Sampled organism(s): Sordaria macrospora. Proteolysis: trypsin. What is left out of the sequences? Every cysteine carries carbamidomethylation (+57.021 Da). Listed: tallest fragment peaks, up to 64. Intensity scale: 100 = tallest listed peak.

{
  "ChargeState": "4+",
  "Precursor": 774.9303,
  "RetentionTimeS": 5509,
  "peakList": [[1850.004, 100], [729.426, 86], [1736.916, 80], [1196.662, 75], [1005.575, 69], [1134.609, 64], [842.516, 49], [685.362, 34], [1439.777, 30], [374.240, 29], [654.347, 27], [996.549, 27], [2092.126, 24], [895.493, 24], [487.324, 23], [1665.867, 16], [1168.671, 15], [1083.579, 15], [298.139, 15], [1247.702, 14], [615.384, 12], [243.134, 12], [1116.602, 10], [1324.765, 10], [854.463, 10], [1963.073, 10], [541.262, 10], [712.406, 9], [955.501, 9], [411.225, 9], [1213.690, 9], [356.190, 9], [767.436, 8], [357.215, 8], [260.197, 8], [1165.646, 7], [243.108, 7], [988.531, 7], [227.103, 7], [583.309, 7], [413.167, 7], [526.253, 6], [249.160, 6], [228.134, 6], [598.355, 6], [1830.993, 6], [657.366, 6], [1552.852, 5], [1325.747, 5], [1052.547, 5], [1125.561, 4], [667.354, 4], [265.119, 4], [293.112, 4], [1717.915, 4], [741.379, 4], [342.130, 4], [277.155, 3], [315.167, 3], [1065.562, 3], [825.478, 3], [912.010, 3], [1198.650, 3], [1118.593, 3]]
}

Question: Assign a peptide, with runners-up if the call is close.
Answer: ALRENTPLTSIKDPEALIEYLNQLNLK
Probability correct: 99%

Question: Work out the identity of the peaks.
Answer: 1850.00 [b(17)+], 729.43 [y(6)+], 1736.92 [b(16)+], 1196.66 [b(11)+], 1005.58 [y(8)+], 1134.61 [y(9)+], 842.52 [y(7)+], 685.36 [b(6)+], 1439.78 [b(13)+], 374.24 [y(3)+], 996.55 [b(9)+], 2092.13 [b(19)+], 895.49 [b(8)+], 487.32 [y(4)+], 1665.87 [b(15)+], 1168.67 [a(11)+], 1083.58 [b(10)+], 298.14 [internal PEA], 1247.70 [y(10)+], 615.38 [y(5)+], 243.13 [internal IE], 1116.60 [y(9)-H2O+], 1324.77 [b(12)+], 1963.07 [b(18)+], 712.41 [y(6)-NH3+], 411.23 [internal PEAL], 356.19 [internal LNQ], 357.22 [y(3)-NH3+], 260.20 [y(2)+], 243.11 [internal NQ], 227.10 [internal PE], 413.17 [internal DPEA], 249.16 [internal YL-CO], 228.13 [internal LN], 598.36 [y(5)-NH3+], 657.37 [a(6)+], 667.35 [b(6)-H2O+], 265.12 [internal EY-CO], 293.11 [internal EY], 342.13 [internal DPE], 277.16 [internal YL], 1065.56 [b(10)-H2O+], 825.48 [y(7)-NH3+]

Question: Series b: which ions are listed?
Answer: b6, b8, b9, b10, b11, b12, b13, b15, b16, b17, b18 and b19.

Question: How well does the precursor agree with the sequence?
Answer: Referenced to the computed m/z of 774.9289, the error is +1.8 ppm.

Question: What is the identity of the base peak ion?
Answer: The ion b(17)+ accounts for m/z 1850.004: the first 17 residues (ALRENTPLTSIKDPEAL), charge 1+.